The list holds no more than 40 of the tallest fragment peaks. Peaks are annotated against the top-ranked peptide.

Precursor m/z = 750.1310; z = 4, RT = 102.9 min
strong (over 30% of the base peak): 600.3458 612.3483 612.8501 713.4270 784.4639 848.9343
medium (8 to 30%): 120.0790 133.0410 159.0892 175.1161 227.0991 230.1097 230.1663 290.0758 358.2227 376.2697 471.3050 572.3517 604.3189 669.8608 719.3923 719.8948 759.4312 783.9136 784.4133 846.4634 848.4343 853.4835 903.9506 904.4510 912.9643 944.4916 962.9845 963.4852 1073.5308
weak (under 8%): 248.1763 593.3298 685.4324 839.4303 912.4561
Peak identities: {"120.0790": "immonium F", "133.0410": "immonium C(cam)", "159.0892": "immonium W", "175.1161": "y1", "230.1097": "TQ internal", "230.1663": "tag ion", "290.0758": "C[Carbamidomethyl]E internal", "358.2227": "b1", "471.3050": "b2", "572.3517": "a3", "593.3298": "y5", "600.3458": "b3", "612.3483": "y8(2+)", "612.8501": "y8(2+) 13C", "669.8608": "y9(2+)", "685.4324": "a4", "713.4270": "b4", "719.3923": "y10(2+)", "719.8948": "y10(2+) 13C", "783.9136": "y11(2+)", "784.4133": "y11(2+) 13C", "784.4639": "b5", "839.4303": "y12-18(2+)", "848.4343": "y12(2+)", "848.9343": "y12(2+) 13C", "903.9506": "y13-17(2+)", "904.4510": "y13-17(2+) 13C", "912.4561": "y13(2+)", "912.9643": "y13(2+) 13C", "944.4916": "b6", "962.9845": "y14(2+)", "963.4852": "y14(2+) 13C", "1073.5308": "b7"}
Possible identities:
#1 [TMT6plex]-QLELAC[Carbamidomethyl]ETQEEVDSWK[TMT6plex]ASFLR, probability 0.99
Mods: a TMT 6/10/11-plex tag on the N-terminus, carbamidomethylation on C6 and a TMT 6/10/11-plex tag on K16
Theoretical neutral mass: 2996.5319 Da
Precursor error: -12.3 ppm
Matched intensity: 92%
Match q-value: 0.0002
Protein: Dynamin-1 (Dnm1, P39053)
Protein positions: 602-622
Protein's organism: Mus musculus

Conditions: Species of origin: Mus musculus. The sample: run type: fraction series; material: striatum; mixed conditions: vehicle + L-dopa and sitagliptin + L-dopa; fraction: fraction 03. Enzyme used for proteolysis: trypsin. Mass spectrometer Orbitrap Exploris 240, fragmentation HCD.